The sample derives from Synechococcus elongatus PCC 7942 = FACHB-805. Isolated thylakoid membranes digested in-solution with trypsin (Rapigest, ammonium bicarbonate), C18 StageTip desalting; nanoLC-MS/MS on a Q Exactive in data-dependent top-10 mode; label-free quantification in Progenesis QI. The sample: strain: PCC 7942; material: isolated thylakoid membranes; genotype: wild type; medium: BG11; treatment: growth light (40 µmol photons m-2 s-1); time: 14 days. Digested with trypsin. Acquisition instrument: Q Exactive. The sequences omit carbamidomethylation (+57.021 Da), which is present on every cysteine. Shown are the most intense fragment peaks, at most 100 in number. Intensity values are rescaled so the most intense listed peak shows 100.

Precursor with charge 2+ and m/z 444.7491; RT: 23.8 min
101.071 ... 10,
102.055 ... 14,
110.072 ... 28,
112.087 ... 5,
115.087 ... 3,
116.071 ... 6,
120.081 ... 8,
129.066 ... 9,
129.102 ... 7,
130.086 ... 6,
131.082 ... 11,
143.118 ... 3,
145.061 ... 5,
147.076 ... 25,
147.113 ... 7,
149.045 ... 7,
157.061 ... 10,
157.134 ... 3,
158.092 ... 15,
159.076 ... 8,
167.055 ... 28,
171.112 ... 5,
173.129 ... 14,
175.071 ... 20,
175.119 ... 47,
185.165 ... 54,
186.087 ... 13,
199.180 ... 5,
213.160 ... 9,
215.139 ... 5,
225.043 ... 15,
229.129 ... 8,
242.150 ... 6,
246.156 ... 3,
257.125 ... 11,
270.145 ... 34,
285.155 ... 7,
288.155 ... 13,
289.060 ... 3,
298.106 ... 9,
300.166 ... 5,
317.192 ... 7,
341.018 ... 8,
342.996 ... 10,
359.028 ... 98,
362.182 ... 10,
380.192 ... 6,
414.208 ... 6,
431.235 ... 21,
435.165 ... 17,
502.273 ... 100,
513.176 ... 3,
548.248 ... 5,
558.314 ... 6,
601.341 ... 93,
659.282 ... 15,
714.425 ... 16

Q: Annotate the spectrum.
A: 175.12 [y1+ +R]; 246.16 [y2+ +A]; 317.19 [y3+ +A]; 431.24 [y4+ +N]; 502.27 [y5+ +A]; 601.34 [y6+ +V]; 714.43 [y7+ +I]; 175.07 [b2+ +SS]; 288.16 [b3+ +I]; 158.09 [y1-NH3+]; 229.13 [y2-NH3+]; 300.17 [y3-NH3+]; 414.21 [y4-NH3+]; 157.06 [b2-H2O+]; 270.15 [b3-H2O+]; 147.08 [a2+]; 143.12 [VA-CO internal]; 171.11 [VA internal]; 185.17 [IV-CO internal]; 186.09 [AN internal]; 213.16 [IV internal]; 257.13 [ANA internal]; 285.16 [VAN internal]; 112.09 [imm. R-NH3]

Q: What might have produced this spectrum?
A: SSIVANAAR
Est. probability: 99%

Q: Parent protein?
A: C-phycocyanin beta subunit (cpcB1, P06539), residues 50 to 58; it is shared, with other genes numbering 1.